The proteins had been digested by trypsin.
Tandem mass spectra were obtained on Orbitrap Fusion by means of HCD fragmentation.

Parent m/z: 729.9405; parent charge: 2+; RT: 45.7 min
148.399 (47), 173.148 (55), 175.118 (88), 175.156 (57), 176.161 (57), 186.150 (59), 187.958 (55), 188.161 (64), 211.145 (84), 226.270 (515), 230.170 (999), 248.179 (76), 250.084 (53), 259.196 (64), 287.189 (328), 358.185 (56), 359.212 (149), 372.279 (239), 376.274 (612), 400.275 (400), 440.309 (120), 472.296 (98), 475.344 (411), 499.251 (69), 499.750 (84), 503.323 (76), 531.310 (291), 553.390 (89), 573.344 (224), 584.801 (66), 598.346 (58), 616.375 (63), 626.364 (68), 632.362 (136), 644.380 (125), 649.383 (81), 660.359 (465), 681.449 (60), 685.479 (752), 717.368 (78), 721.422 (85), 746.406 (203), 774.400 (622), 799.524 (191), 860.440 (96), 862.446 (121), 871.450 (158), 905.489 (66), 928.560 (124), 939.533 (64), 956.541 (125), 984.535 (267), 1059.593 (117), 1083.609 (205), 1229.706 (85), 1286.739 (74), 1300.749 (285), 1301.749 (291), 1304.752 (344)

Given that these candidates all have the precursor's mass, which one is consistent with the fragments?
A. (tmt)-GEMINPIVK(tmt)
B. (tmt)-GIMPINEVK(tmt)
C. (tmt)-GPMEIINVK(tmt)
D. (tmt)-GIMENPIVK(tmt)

Final answer: D, (tmt)-GIMENPIVK(tmt).

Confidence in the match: almost certain
Peak identities: 211.15 is internal PI | 230.17 is intact tag | 259.20 is a1 | 287.19 is b1 | 372.28 is a2 | 376.27 is y1 | 400.28 is b2 | 475.34 is y2 | 503.32 is a3 | 531.31 is b3 | 632.36 is a4 | 660.36 is b4 | 685.48 is y4 | 721.42 is parent-17^2 | 746.41 is a5 | 774.40 is b5 | 799.52 is y5 | 871.45 is b6 | 928.56 is y6 | 956.54 is a7 | 984.54 is b7 | 1059.59 is y7 | 1083.61 is b8